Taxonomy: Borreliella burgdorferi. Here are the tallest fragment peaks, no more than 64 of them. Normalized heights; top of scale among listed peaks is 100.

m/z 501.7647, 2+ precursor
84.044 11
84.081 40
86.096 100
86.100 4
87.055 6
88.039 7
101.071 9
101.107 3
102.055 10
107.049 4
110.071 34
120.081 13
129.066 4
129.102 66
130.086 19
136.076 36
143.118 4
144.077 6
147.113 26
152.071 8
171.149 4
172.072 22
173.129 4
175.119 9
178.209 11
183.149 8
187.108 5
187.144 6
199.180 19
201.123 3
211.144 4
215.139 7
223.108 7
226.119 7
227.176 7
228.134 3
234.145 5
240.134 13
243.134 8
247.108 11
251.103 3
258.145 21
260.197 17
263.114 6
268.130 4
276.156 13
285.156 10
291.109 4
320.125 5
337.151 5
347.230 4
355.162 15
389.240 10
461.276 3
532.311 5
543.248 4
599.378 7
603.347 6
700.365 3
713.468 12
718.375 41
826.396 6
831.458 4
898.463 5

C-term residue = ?
K = lysine.

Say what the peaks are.
84.08 (imm(K-NH3)) | 86.10 (imm(L/I)) | 87.06 (a1) | 101.11 (imm(K)) | 129.10 (y1-H2O) | 130.09 (y1-NH3) | 144.08 (a2) | 147.11 (y1) | 172.07 (b2) | 234.15 (y2) | 258.15 (y5-NH3^2) | 268.13 (b3-NH3) | 285.16 (b3) | 347.23 (y3) | 461.28 (y4) | 532.31 (y5) | 603.35 (y6) | 700.37 (y7-H2O) | 718.38 (y7) | 831.46 (y8)

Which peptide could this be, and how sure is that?
NGIN[Deamidated]AANLSK
Reliability: 99%
Other possibilities: none

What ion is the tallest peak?
m/z 86.096: imm(L/I), the immonium ion of leucine or isoleucine.